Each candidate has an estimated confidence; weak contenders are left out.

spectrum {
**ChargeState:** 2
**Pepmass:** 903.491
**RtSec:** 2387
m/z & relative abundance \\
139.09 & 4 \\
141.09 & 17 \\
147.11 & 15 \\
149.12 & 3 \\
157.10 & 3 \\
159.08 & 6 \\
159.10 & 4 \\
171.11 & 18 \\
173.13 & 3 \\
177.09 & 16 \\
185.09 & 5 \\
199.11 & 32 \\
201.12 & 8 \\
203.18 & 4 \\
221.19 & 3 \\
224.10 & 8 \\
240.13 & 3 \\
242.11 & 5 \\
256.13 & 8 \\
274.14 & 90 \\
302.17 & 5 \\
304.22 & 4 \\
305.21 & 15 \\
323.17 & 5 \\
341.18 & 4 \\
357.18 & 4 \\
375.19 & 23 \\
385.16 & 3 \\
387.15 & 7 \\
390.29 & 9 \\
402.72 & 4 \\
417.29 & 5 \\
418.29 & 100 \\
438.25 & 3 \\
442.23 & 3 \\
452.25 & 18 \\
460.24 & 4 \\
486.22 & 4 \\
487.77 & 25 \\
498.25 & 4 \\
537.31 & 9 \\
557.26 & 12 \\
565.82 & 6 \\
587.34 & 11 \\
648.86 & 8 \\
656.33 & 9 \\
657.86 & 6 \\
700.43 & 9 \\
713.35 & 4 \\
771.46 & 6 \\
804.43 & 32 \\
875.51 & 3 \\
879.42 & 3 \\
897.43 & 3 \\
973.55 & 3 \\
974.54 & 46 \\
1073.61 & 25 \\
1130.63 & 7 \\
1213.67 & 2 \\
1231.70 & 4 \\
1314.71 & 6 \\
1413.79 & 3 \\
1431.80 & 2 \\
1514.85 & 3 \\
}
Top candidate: [+304.2054]-LPSSDVAVGTTVTPTG 99%
Monoisotopic mass: 1804.9725 Da
Bonds covered: 9 of 15
Measured neutral mass: 1804.967 Da
Cleavage: one end was not made by the enzyme
Order taken from the database: P2-D5, V6-A7, T11-V12, T15-G16
Explained peaks: 418.29 = b1 | 274.14 = y3 | 974.54 = b7 | 804.43 = b5 | 199.11 = internal-TP | 1073.61 = b8 | 375.19 = y4 | 171.11 = internal-VA | 177.09 = y2 | 557.26 = internal-PSSDVA | 390.29 = a1 | 201.12 = internal-TV | 256.13 = y3-H2O | 387.15 = internal-PSSD | 1130.63 = b9 | 1314.71 = b11-H2O | 159.08 = y2-H2O | 302.17 = internal-TTV | 185.09 = internal-PS | 486.22 = internal-PSSDV | 357.18 = y4-H2O | 1231.70 = b10 | 1413.79 = b12-H2O | 1514.85 = b13-H2O | 173.13 = internal-TV-CO | 157.10 = internal-VG | 1431.80 = b12 | 1213.67 = b10-H2O

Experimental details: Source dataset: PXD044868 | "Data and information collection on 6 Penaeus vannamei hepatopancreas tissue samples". Taxon: Penaeus vannamei. The sample: material: hepatopancreas; treatment: white spot syndrome virus infection; time: 12 h post infection. Proteolytic enzyme: trypsin. Data acquired on Q Exactive HF.